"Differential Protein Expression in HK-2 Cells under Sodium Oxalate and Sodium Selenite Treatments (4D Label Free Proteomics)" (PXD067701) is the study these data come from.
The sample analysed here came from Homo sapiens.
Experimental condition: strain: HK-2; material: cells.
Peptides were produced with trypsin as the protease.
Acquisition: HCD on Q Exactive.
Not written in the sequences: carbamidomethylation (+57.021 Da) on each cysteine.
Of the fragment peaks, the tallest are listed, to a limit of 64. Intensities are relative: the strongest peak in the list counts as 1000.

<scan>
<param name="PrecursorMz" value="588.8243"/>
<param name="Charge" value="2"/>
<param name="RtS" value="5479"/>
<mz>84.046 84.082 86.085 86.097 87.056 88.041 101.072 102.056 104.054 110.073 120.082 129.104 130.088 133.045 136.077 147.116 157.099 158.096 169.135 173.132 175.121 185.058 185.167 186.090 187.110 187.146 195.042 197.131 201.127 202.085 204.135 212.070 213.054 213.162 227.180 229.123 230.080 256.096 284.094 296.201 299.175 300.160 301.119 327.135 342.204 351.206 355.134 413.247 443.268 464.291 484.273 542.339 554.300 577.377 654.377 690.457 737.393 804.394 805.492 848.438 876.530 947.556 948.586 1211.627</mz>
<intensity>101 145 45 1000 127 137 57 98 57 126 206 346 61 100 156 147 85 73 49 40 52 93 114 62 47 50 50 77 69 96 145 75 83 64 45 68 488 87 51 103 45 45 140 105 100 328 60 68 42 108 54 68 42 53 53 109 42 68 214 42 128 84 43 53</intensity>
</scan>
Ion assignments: 147.116 y1 +K, 204.135 y2 +G, 351.206 y3 +F, 464.291 y4 +I, 577.377 y5 +L, 690.457 y6 +L, 805.492 y7 +D, 876.530 y8 +A, 947.556 y9 +A, 230.080 b2 +DN, 301.119 b3 +A, 129.104 y1-H2O, 130.088 y1-NH3, 187.110 y2-NH3, 212.070 b2-H2O, 213.054 b2-NH3, 284.094 b3-NH3, 355.134 b4-NH3, 88.041 a1, 202.085 a2, 158.096 NA-CO internal, 186.090 NA internal, 300.160 ADL internal, 342.204 DLL internal, 413.247 ADLL internal, 84.082 immonium K-NH3, 86.097 immonium L/I, 87.056 immonium N, 120.082 immonium F
Top candidate: DNAADLLIFGK
Match confidence: 99%
Mods: none | Error: +13.1 ppm | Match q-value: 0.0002 | Species: Homo sapiens | Cleavage: one end was not made by the enzyme | Residues the ladder does not order: D1-N2